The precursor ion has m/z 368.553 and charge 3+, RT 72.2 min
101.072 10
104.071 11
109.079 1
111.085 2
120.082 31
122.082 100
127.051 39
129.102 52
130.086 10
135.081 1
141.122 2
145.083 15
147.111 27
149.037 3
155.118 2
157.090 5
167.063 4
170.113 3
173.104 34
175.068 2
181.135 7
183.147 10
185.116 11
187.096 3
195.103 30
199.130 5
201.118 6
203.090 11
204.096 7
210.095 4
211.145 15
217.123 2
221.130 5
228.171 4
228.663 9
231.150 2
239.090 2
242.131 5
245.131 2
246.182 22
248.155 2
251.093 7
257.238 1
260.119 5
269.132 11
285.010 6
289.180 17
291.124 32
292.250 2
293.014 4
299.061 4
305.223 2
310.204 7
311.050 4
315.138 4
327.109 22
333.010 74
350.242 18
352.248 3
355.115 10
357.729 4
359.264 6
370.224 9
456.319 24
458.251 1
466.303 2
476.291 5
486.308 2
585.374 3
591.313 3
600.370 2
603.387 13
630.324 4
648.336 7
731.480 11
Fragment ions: 129.102 (y1-H2O), 120.082 (imm F), 147.111 (y1), 456.319 (y4), 246.182 (y2), 603.387 (y5), 731.480 (y6), 130.086 (y1-NH3), 228.663 (y4²⁺), 648.336 (b6), 359.264 (y3), 476.291 (internal-SIKF), 242.131 (b5-H2O²⁺), 630.324 (b6-H2O), 357.729 (y6-NH3²⁺), 228.171 (y2-H2O), 486.308 (internal-IKFP), 466.303 (y8²⁺)
Peptide matches:
#1 GDSIKFPIVK	0.99
Modified residues: none | Calculated mass: 1102.6386 Da | Matched intensity: 28% | Cleavages seen: 7 of 9 | Measured neutral mass: 1102.637 Da | Stretches of unproven order: G1-D2, S3-I4

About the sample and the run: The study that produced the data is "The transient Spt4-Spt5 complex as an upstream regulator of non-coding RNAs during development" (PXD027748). Taxonomy: Paramecium tetraurelia. Recorded for this sample: material: whole-cell extract; time: beginning of sexual cycle (meiosis); medium: WGP medium, then starved; extract: anti-FLAG immunoprecipitate. The protease used was trypsin. Instrument used: Q Exactive.